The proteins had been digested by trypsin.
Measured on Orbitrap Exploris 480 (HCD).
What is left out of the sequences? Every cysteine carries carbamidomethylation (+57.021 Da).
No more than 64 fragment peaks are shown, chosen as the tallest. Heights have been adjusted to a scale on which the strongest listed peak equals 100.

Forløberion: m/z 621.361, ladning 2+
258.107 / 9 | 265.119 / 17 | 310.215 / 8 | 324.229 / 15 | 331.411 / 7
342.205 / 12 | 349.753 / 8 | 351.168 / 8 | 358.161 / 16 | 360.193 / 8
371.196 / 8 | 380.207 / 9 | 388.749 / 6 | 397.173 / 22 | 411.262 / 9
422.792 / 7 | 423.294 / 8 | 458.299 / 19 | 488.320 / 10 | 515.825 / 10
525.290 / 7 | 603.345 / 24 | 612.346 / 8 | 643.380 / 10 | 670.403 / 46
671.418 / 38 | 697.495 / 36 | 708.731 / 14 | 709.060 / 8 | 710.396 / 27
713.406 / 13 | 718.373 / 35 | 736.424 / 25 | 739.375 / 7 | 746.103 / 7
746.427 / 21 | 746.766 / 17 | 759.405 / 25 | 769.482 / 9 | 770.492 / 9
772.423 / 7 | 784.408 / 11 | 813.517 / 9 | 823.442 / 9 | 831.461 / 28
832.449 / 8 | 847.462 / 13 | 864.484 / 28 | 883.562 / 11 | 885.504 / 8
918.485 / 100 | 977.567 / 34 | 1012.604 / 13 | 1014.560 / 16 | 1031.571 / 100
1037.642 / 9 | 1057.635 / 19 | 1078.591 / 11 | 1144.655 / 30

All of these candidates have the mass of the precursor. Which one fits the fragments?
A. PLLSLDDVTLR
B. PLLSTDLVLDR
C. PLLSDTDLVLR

The answer is A, PLLSLDDVTLR. The b and y ion matches total 9 for A, 6 for B and 6 for C.

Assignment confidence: near certain, 99%
Peak identities: 488.320 -> y4; 603.345 -> y5; 718.373 -> y6; 831.461 -> y7; 918.485 -> y8; 1031.571 -> y9; 1144.655 -> y10; 324.229 -> b3; 411.262 -> b4; 1014.560 -> y9-NH3; 612.346 -> prec-H2O^2